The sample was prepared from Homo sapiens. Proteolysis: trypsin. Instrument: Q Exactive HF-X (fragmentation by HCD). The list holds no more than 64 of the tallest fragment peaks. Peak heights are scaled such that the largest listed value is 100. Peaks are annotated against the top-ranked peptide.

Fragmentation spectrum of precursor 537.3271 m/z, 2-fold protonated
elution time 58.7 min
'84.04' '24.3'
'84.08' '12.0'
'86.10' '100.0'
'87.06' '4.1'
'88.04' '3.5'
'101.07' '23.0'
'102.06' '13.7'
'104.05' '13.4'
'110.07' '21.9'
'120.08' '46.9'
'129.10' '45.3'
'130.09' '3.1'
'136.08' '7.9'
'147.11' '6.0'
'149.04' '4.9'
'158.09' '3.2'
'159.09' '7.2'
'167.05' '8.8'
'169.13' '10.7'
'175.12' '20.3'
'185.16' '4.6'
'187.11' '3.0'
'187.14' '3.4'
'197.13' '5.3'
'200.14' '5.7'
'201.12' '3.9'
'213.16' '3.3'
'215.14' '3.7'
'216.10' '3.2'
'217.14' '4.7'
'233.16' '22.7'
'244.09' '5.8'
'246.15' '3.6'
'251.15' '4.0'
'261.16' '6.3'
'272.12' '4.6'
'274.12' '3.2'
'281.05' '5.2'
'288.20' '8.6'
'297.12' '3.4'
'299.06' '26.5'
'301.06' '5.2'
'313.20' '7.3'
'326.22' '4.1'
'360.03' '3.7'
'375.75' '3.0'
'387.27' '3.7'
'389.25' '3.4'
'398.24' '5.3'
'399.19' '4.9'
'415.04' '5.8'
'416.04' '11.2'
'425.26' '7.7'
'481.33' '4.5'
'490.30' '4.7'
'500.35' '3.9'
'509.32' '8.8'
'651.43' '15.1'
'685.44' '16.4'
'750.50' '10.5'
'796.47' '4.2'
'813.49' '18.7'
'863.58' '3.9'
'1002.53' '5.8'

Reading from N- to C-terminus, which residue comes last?
R, that is, arginine.

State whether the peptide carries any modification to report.
No modifications to list.

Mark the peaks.
84.04: Imm-Q-NH3, 86.10: Imm-L/I, 101.07: Imm-Q, 120.08: Imm-F, 158.09: y(1)-NH3, 175.12: y(1), 233.16: a(2), 261.16: b(2), 288.20: y(2), 387.27: y(3), 500.35: y(4), 685.44: y(6), 796.47: y(7)-NH3, 813.49: y(7)

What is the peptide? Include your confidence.
LFQGQLVLR
Chance of being right: 99%
Competing matches: none
Another precursor seems to contribute: GRVPVLSWIHPESQATITR (4+, m/z 537.55): 313.20: b(3), 389.25: y(3), 490.30: y(4), 509.32: b(5)